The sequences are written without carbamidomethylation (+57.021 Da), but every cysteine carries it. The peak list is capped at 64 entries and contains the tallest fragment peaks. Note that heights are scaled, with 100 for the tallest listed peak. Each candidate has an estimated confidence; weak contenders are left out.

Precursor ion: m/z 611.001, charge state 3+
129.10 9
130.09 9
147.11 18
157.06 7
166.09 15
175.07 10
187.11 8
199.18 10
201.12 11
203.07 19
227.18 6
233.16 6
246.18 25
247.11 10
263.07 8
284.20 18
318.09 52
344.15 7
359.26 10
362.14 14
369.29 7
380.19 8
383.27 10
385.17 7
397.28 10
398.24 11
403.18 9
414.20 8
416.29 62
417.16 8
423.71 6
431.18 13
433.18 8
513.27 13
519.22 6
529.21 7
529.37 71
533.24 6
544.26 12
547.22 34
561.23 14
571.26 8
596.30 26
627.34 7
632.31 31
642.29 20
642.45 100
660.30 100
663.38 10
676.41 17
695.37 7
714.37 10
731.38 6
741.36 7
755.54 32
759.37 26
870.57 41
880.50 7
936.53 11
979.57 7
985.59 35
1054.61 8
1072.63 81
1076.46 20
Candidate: VM[+15.9949]DAGGLVSDDIIIGLVK
Estimated probability: 0.99
Also possible: none close
Elemental formula: C80H139N19O27S
Calculated monoisotopic mass: 1829.9809 Da
Explained intensity: 82%
Cleavages seen: 15 of 17
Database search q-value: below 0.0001
Observed mass: 1829.981 Da
Order not shown by the fragments: V1-M2
Fragment matches: 147.11 [y1], 246.18 [y2], 359.26 [y3], 416.29 [y4], 529.37 [y5], 642.45 [y6], 755.54 [y7], 870.57 [y8], 985.59 [y9], 1072.63 [y10], 247.11 [b2], 362.14 [b3], 433.18 [b4], 547.22 [b6], 660.30 [b7], 759.37 [b8], 1076.46 [b11], 129.10 [y1-H2O], 130.09 [y1-NH3], 1054.61 [y10-H2O], 529.21 [b6-H2O], 596.30 [b7-CH4SO], 642.29 [b7-H2O], 695.37 [b8-CH4SO], 741.36 [b8-H2O], 519.22 [a6], 632.31 [a7], 731.38 [a8], 175.07 [int(SD-CO)], 187.11 [int(VS)], 199.18 [int(II-CO)], 203.07 [int(SD)], 227.18 [int(II)], 263.07 [int(M[+15.9949]D)], 284.20 [int(IIG)], 318.09 [int(SDD)], 344.15 [int(DDI)], 383.27 [int(IGLV)], 397.28 [int(IIIG)], 417.16 [int(VSDD)], 431.18 [int(SDDI)]

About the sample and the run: Species of origin: Cupriavidus necator H16. Sample details: strain: H16 (DSM 428); genome: GCA_000009285.2; material: whole cells; setting: chemostat steady state; medium: minimal medium, ammonium limitation (fructose carbon source); dilution rate: 0.25 per hour. Protein digestion was performed with trypsin. The spectra come from Q Exactive HF, and fragmentation was by HCD.